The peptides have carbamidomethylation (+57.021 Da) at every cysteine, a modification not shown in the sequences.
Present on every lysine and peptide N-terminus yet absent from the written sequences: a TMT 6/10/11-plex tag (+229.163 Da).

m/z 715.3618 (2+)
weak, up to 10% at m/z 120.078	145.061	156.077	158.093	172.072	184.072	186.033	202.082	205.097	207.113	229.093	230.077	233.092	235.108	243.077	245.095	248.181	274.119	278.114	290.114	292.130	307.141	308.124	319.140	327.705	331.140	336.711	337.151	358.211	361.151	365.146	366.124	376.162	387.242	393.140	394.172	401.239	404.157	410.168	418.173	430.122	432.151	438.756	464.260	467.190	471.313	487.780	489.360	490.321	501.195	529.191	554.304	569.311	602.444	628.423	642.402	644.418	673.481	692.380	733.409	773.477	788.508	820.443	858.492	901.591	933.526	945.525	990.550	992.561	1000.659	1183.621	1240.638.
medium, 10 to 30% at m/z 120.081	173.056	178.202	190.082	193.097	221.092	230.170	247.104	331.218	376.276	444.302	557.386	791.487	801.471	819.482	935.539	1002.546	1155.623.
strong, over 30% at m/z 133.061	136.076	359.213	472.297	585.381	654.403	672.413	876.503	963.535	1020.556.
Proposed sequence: EIISFGSGYGGN
P(correct): 99%
Mods: only the fixed ones; Error: +0.2 ppm; Cleavages seen: 11 of 11; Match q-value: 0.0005; Termini: one end was not made by the enzyme
Marked peaks: 672.413 b_4+, 472.297 b_2+, 585.381 b_3+, 136.076 Imm-Y, 359.213 b_1+, 133.061 y_1+, 1020.556 b_8+, 654.403 b_4-H2O+, 876.503 b_6+, 963.535 b_7+, 120.081 Imm-F, 819.482 b_5+, 173.056 y_2-NH3+, 1002.546 b_8-H2O+, 801.471 b_5-H2O+, 444.302 a_2+, 230.170 tag ion, 190.082 y_2+, 1155.623 a_9+, 193.097 internal GY-CO, 791.487 a_5+, 935.539 a_7+, 247.104 y_3+, 331.218 a_1+, 557.386 a_3+, 221.092 internal GY, 945.525 b_7-H2O+, 992.561 a_8+, 644.418 a_4+, 278.114 internal GYG, 230.077 y_3-NH3+, 274.119 internal SFG-H2O, 410.168 y_4+, 1183.621 b_9+, 184.072 internal GSG-H2O, 207.113 internal SF-CO, 205.097 internal FG, 145.061 internal GS, 292.130 internal SFG, 235.108 internal SF, 1240.638 b_10+, 393.140 y_4-NH3+, 858.492 b_6-H2O+, 365.146 internal GSGY, 202.082 internal GSG, 172.072 y_2-H2O+, 229.093 y_3-H2O+, 308.124 internal SGY, 467.190 y_5+, 290.114 internal SGY-H2O

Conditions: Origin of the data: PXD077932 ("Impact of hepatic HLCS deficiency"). The sample was prepared from Mus musculus. Sample details: run type: fraction series; material: liver; genotype: Hlcs floxed; time: 24 h fasted; tmt mix: eGFP-injected control and iCre-injected Hlcs liver knockout; fraction: 4. Enzyme used for proteolysis: trypsin. How were the spectra acquired? On Orbitrap Fusion Lumos, using HCD.